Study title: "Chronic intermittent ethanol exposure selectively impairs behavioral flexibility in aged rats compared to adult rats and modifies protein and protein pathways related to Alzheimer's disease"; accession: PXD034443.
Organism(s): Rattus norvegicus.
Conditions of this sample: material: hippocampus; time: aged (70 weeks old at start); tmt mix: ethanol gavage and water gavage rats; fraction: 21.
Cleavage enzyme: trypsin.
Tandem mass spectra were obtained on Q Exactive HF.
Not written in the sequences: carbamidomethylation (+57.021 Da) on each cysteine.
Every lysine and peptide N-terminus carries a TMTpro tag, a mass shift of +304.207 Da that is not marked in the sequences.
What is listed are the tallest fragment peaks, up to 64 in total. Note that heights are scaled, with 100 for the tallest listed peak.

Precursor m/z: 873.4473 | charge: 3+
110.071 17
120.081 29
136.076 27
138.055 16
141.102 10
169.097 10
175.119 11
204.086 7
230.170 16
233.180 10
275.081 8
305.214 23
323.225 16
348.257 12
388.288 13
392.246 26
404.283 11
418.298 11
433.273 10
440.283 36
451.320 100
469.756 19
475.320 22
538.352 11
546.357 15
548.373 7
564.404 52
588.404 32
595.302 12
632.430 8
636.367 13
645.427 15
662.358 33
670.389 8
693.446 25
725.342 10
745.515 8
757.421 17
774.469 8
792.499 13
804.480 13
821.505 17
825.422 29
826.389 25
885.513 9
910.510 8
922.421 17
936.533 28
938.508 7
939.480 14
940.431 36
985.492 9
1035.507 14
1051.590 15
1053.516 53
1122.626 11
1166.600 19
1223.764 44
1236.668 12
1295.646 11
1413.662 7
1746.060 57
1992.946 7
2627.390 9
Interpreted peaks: {"y1": 451.320, "y2": 564.404, "y3": 693.446, "y4": 821.505, "y5": 936.533, "b1": 392.246, "b3": 725.342, "b4": 826.389, "b5": 940.431, "b6": 1053.516, "b7": 1166.600, "b8": 1295.646, "y4-NH3": 804.480, "b5-H2O": 922.421, "b6-H2O": 1035.507, "intact tag": 305.214}
What it could be:
1. SW(+31.99)DTNLIECNLDQELK	90%
Modified residues: dioxidation on W2 | Elemental formula: C100[13C]14H182N24[15N]4O39S | Precursor mass error: +0.4 ppm | Share of listed intensity explained: 38% | Bonds covered: 12 of 15 | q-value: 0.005 | Protein match: Microtubule-associated protein 1B (Map1b, P15205) | Taxon: Rattus norvegicus | Neutral mass: 2617.320 Da | Residues whose order the peaks leave open: W2-D3, C9-L11